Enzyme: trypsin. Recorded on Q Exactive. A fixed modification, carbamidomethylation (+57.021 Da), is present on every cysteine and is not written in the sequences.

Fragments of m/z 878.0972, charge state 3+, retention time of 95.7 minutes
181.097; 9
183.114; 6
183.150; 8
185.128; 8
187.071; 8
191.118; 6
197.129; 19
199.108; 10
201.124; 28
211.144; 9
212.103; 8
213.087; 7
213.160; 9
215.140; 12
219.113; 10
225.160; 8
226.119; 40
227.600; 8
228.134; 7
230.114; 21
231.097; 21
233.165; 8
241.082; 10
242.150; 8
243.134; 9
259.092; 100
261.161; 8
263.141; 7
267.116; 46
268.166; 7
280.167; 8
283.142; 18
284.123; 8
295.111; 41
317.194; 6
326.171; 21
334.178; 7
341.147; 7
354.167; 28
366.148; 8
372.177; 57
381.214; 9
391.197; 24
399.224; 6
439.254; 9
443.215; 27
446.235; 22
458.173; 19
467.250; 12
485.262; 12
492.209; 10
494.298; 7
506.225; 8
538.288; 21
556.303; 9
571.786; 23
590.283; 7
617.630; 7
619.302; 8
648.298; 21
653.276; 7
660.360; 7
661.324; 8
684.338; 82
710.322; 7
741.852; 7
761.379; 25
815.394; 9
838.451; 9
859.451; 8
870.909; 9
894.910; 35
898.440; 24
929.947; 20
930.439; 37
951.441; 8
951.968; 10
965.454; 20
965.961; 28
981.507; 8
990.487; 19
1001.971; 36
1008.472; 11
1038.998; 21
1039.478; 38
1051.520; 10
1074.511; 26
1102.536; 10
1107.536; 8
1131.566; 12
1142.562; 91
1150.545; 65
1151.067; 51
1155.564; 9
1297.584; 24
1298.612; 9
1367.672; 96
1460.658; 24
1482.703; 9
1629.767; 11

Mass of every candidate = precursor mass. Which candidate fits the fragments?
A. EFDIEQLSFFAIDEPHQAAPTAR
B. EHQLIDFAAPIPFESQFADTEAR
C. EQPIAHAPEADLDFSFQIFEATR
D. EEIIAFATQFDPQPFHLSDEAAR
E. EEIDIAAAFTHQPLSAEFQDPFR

Option: D; peptide: EEIIAFATQFDPQPFHLSDEAAR. Tally of matched b and y ions: 0 for A, 0 for B, 1 for C, 21 for D and 3 for E.

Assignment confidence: 0.99
Identified fragments: int(LS-H2O) 183.11, int(IA) 185.13, int(AF-CO) 191.12, int(LS) 201.12, int(TQ-H2O) 212.10, int(DP) 213.09, int(EI-CO) 215.14, int(AF) 219.11, int(PQ) 226.12, int(TQ) 230.11, a2 231.10, b2-H2O 241.08, int(EI) 243.13, b2 259.09, y3 317.19, int(DPQ) 341.15, b3-H2O 354.17, b3 372.18, int(AFAT) 391.20, y4 446.24, b4-H2O 467.25, b4 485.26, int(TQFD) 492.21, b5-H2O 538.29, b5 556.30, y10²⁺ 571.79, y6 648.30, y12²⁺ 684.34, y13²⁺ 741.85, y7 761.38, y14²⁺ 815.39, y15-NH3²⁺ 870.91, y8 898.44, y16²⁺ 929.95, y17²⁺ 965.45, y17²⁺+i 965.96, y18²⁺ 1039.00, y19²⁺ 1074.51, y10 1142.56, y12 1367.67, y13 1482.70, y14 1629.77